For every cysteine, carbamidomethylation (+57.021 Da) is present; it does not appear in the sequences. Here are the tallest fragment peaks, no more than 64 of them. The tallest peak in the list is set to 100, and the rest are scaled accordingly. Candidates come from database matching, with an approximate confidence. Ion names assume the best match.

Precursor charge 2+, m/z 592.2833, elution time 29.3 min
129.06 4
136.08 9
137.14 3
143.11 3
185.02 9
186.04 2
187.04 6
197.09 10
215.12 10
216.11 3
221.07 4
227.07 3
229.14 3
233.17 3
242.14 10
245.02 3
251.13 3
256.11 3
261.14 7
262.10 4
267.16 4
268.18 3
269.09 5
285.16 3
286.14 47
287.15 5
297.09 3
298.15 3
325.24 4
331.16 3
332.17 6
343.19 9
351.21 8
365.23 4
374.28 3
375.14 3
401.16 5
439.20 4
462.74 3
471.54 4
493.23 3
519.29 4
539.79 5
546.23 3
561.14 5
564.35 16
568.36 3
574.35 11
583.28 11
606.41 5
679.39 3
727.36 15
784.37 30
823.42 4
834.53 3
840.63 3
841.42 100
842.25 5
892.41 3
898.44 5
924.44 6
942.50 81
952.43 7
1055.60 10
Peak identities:
185.02 → y(1)
286.14 → y(2)
401.16 → y(3)
564.35 → y(4)
727.36 → y(5)
784.37 → y(6)
841.42 → y(7)
942.50 → y(8)
1055.60 → y(9)
129.06 → b(2)
242.14 → b(3)
343.19 → b(4)
898.44 → b(9)
269.09 → y(2)-NH3
546.23 → y(4)-H2O
823.42 → y(7)-H2O
924.44 → y(8)-H2O
325.24 → b(4)-H2O
439.20 → b(6)-H2O
583.28 → p-H2O(2+)
136.08 → immonium Y
842.25 → y(7) isotope
Top hit: GALTGGYYDTR[+10.0083] [99%]
Calculated monoisotopic mass: 1182.5545 Da
Precursor mass error: -2.0 ppm
Cleavages seen: 9 of 10
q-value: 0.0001
From protein: Structural maintenance of chromosomes protein 3 (SMC3, Q9UQE7)
Taxon: Homo sapiens
Order taken from the database: G1-A2

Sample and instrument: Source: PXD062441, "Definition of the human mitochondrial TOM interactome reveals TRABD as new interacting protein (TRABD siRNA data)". Sample from Homo sapiens. Recorded for this sample: strain: HEK293 Flp-In T-REx; material: whole cell lysate; medium: SILAC DMEM high glucose with 10% dialyzed FBS; time: 72 h after siRNA transfection; silac mix: TRABD siRNA versus non-targeting siRNA. enzyme=trypsin. Fragmentation by HCD; spectra measured on Orbitrap Ascend. Fragment m/z values are accurate only to about 0.5.